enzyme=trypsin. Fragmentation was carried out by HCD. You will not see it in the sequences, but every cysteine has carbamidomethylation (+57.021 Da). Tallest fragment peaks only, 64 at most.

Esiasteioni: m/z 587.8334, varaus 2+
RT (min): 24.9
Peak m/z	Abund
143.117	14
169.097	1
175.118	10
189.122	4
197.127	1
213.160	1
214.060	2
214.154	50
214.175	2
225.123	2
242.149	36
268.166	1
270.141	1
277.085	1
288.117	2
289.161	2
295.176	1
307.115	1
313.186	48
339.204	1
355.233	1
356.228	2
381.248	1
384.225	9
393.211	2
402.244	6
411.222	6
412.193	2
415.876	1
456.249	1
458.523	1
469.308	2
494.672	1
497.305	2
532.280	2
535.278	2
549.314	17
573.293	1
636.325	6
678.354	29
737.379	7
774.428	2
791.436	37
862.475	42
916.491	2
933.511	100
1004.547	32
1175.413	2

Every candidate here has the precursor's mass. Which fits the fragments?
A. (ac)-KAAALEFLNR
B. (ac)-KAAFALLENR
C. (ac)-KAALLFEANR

It is A, (ac)-KAAALEFLNR. How many b and y ions does each candidate match? 13 for A, 7 for B and 7 for C.

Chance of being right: 95%
Close rivals: K(ac)AAALEFLNR 5%
Matched peaks, assuming the first: a1 (143.117); y1 (175.118); a2 (214.154); b2-NH3 (225.123); b2 (242.149); y2 (289.161); b3-H2O (295.176); b3 (313.186); a4 (356.228); b4 (384.225); y3 (402.244); a5 (469.308); b5 (497.305); y4-NH3 (532.280); y4 (549.314); y5 (678.354); y6 (791.436); y7 (862.475); y8-NH3 (916.491); y8 (933.511); y9 (1004.547)